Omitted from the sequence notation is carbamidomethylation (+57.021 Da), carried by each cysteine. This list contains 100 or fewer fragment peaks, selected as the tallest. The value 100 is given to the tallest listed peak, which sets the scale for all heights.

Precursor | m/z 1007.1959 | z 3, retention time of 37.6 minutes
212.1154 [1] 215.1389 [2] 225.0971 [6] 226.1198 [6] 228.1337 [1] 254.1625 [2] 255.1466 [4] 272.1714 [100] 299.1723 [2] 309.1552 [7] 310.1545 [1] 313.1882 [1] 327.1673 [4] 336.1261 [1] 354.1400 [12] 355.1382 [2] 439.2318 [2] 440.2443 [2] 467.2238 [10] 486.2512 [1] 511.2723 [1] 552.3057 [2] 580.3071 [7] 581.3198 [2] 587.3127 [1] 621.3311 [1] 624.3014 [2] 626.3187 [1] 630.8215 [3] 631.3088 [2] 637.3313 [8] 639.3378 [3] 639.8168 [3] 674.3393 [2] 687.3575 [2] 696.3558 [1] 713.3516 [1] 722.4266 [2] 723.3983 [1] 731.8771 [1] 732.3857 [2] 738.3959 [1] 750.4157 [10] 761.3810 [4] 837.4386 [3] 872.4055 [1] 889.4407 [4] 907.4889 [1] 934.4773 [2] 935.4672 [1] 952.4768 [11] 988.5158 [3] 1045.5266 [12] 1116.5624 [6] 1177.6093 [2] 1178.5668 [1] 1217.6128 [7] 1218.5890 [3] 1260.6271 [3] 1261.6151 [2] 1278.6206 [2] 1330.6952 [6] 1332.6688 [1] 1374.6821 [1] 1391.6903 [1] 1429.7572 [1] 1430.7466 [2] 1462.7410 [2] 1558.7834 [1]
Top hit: SHEILGISDPQTLAQVLTAGVQSSLSDPR, very strong, 99%
Modified residues: none; Monoisotopic mass: 3018.5622 Da; Explained intensity: 88%; Backbone bonds with an ion: 22 of 28; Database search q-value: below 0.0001; Organism: Mus musculus; Measured neutral mass: 3018.566 Da; Order taken from the database: S1-H2, P10-T12, L25-D27, P28-R29
Fragment matches: y2 = 272.1714, y5 = 587.3127, y6 = 674.3393, y7 = 761.3810, y8 = 889.4407, y9 = 988.5158, y10 = 1045.5266, y11 = 1116.5624, y12 = 1217.6128, y13 = 1330.6952, y14 = 1429.7572, b2 = 225.0971, b3 = 354.1400, b4 = 467.2238, b5 = 580.3071, b6 = 637.3313, b7 = 750.4157, b8 = 837.4386, b9 = 952.4768, b12 = 1278.6206, b12++ = 639.8168, b13 = 1391.6903, b13++ = 696.3558, b14 = 1462.7410, b14++ = 731.8771, b27++ = 1374.6821, y2-H2O = 254.1625, y2-NH3 = 255.1466, y8-NH3 = 872.4055, y9-NH3++ = 486.2512, b3-H2O = 336.1261, b9-H2O = 934.4773, b12-H2O = 1260.6271, b12-NH3 = 1261.6151, b12-H2O++ = 630.8215, b12-NH3++ = 631.3088, b13-H2O++ = 687.3575, a4 = 439.2318, internal TL = 215.1389, internal PQ = 226.1198, internal QV = 228.1337, internal AQV = 299.1723, internal PQT-H2O = 309.1552, internal LAQ = 313.1882, internal PQT = 327.1673

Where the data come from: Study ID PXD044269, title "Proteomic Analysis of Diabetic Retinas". The sample analysed here came from Mus musculus. Sample conditions: strain: C57BL/6J; material: retina; extract: global proteome (no glycan enrichment). Proteolysis was carried out with trypsin. The experiment used LTQ Orbitrap Velos as its mass spectrometer.